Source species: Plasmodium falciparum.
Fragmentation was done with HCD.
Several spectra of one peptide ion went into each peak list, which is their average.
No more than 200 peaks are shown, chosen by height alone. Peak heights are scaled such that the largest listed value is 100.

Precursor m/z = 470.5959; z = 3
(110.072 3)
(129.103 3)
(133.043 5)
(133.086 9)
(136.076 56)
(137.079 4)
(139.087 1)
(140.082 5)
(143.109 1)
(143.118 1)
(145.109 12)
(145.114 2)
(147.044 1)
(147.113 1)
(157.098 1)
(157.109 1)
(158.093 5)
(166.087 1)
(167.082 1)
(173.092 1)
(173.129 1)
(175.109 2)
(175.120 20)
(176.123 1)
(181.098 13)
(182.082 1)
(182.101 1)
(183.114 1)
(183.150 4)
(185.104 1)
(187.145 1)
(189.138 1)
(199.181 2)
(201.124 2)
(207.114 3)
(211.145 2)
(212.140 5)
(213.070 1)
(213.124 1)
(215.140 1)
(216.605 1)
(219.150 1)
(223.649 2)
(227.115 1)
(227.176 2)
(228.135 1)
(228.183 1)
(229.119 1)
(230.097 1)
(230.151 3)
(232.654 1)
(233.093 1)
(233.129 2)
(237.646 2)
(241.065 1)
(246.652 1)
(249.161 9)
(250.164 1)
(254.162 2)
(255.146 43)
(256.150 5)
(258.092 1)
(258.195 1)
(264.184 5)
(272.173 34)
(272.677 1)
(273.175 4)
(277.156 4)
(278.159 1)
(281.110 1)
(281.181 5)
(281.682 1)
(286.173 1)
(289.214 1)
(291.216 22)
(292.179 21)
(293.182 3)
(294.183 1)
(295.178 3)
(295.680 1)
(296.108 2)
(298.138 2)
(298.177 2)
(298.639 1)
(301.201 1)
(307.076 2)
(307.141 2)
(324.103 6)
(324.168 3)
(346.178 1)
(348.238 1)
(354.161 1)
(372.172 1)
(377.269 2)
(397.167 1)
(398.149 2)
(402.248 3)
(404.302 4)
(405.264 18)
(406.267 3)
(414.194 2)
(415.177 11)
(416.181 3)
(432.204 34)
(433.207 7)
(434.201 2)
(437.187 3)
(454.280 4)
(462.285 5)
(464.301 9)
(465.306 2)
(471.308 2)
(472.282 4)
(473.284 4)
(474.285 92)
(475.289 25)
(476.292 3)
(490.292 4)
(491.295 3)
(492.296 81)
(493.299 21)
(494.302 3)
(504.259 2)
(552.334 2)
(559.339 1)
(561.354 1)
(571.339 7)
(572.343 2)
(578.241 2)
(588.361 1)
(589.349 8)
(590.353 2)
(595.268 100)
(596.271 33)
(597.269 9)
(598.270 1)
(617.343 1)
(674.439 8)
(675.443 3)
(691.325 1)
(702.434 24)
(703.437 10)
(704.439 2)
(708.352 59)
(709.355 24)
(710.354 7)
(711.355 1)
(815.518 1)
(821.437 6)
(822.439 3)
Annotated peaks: 175.12 y1 | 272.17 y2 | 432.20 y3 | 216.61 y3++ | 595.27 y4 | 298.14 y4++ | 708.35 y5 | 821.44 y6 | 292.18 b1 | 405.26 b2 | 492.30 b3 | 589.35 b4 | 702.43 b5 | 815.52 b6 | 157.11 y1-H2O | 158.09 y1-NH3 | 254.16 y2-H2O | 255.15 y2-NH3 | 414.19 y3-H2O | 415.18 y3-NH3 | 578.24 y4-NH3 | 691.33 y5-NH3 | 474.29 b3-H2O | 571.34 b4-H2O | 264.18 a1 | 377.27 a2 | 464.30 a3 | 561.35 a4 | 674.44 a5 | 173.13 int LS-CO | 183.11 int LS-H2O | 183.15 int PL-CO | 199.18 int LL-CO | 201.12 int LS | 211.15 int PL | 227.18 int LL | 230.10 int C(+57.02)P-CO | 249.16 int LY-CO | 258.09 int C(+57.02)P | 277.16 int LY | 296.11 int YC(+57.02)-CO | 298.18 int LSP | 324.10 int YC(+57.02) | 437.19 int LYC(+57.02) | 133.04 immonium C(cam) | 136.08 immonium Y | 145.11 whole tag | 137.08 immonium Y isotope | 176.12 y1 isotope | 250.16 int LY-CO isotope | 256.15 y2-NH3 isotope | 273.18 y2 isotope | 278.16 int LY isotope | 293.18 b1 isotope | 294.18 b1 2nd isotope | 298.64 y4++ isotope | 406.27 b2 isotope | 416.18 y3-NH3 isotope | 433.21 y3 isotope | 465.31 a3 isotope | 475.29 b3-H2O isotope | 476.29 b3-H2O 2nd isotope | 493.30 b3 isotope | 494.30 b3 2nd isotope | 572.34 b4-H2O isotope | 590.35 b4 isotope | 596.27 y4 isotope | 597.27 y4 2nd isotope | 598.27 y4 3rd isotope | 675.44 a5 isotope | 703.44 b5 isotope | 704.44 b5 2nd isotope | 709.36 y5 isotope | 710.35 y5 2nd isotope | 711.36 y5 3rd isotope | 822.44 y6 isotope
Proposed peptides:
1. (+144.10)-FLSPLLYC(+57.02)PR	99%
Mods: an iTRAQ 4-plex tag on the N-terminus and carbamidomethylation on C8
Monoisotopic mass: 1408.7659 Da
Matched intensity: 84%
Order not shown by the fragments: none